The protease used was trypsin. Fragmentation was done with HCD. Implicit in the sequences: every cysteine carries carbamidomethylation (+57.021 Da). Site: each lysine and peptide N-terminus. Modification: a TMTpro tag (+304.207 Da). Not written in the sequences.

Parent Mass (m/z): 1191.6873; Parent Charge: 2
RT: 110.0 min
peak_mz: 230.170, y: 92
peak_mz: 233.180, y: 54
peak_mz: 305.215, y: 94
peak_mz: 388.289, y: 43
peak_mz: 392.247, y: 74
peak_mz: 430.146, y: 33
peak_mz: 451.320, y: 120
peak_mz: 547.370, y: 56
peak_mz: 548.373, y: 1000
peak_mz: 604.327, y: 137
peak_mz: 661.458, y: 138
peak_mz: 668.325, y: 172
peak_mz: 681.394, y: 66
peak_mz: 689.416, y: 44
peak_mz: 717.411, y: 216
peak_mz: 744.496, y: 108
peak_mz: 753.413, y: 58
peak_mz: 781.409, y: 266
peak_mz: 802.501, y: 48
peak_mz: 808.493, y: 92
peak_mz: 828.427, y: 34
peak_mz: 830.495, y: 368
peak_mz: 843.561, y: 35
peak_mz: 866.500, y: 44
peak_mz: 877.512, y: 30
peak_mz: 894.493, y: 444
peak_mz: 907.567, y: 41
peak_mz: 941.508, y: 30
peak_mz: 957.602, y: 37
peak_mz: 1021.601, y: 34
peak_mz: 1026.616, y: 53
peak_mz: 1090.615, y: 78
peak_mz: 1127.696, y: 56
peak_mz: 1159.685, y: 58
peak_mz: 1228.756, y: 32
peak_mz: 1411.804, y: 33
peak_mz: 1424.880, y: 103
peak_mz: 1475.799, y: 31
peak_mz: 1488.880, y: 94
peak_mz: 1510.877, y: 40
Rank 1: SM[Oxidation]EILPVGTLNVM[Oxidation]LPK
Match probability: 0.99
Molecular formula: C94[13C]14H186N20[15N]4O30S2; Precursor error: +1.7 ppm; Matched intensity: 87%; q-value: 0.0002; Protein match: Oxysterol-binding protein-related protein 6 (OSBPL6, Q9BZF3); Position in protein: 704-719; Protein's organism: Homo sapiens; Residues the ladder does not order: M2-E3, P6-V7, G8-L10
Annotated peaks: 305.215 [tag ion], 392.247 [b_1], 451.320 [y_1], 548.373 [y_2], 604.327 [b_3-CH4SO], 661.458 [y_3], 668.325 [b_3], 717.411 [b_4-CH4SO], 744.496 [y_4-CH4SO], 753.413 [a_4], 781.409 [b_4], 808.493 [y_4], 830.495 [b_5-CH4SO], 843.561 [y_5-CH4SO], 866.500 [a_5], 894.493 [b_5], 907.567 [y_5], 957.602 [y_6-CH4SO], 1021.601 [y_6], 1026.616 [b_7-CH4SO], 1090.615 [b_7], 1159.685 [prec-CH4SO 2+], 1228.756 [y_9-CH4SO], 1411.804 [b_11-CH4SO], 1424.880 [y_11-CH4SO], 1475.799 [b_11], 1488.880 [y_11], 1510.877 [b_12-CH4SO]